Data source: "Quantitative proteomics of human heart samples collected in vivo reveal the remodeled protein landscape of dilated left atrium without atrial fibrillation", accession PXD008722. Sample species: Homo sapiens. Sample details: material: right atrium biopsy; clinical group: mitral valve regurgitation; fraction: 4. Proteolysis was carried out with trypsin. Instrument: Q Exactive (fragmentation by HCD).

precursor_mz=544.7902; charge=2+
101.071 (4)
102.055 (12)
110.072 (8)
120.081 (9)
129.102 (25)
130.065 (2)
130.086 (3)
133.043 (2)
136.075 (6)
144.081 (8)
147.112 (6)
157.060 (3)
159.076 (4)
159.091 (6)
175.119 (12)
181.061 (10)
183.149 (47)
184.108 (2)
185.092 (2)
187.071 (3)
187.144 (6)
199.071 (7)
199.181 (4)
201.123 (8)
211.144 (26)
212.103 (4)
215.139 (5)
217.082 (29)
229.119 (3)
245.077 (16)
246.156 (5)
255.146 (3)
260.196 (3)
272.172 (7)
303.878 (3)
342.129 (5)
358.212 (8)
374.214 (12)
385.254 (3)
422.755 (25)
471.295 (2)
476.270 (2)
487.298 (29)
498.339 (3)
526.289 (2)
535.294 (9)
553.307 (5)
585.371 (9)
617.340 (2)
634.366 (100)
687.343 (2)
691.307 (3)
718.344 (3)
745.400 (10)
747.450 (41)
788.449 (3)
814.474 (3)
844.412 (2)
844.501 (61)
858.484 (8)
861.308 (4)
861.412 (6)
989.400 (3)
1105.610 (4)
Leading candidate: DEPLFLQAR
How sure: 0.99
Cleavages seen: 7 of 8 | Precursor neutral mass: 1087.566 Da | Order not fixed by the main ion series: D1-E2
Ions assigned: 101.071 Imm-Q | 102.055 Imm-E | 120.081 Imm-F | 175.119 y1 | 183.149 int. PL-CO | 211.144 int. PL | 217.082 a2 | 245.077 b2 | 246.156 y2 | 342.129 b3 | 358.212 int. PLF | 374.214 y3 | 422.755 y7++ | 471.295 int. PLFL | 487.298 y4 | 617.340 y5-NH3 | 634.366 y5 | 747.450 y6 | 844.501 y7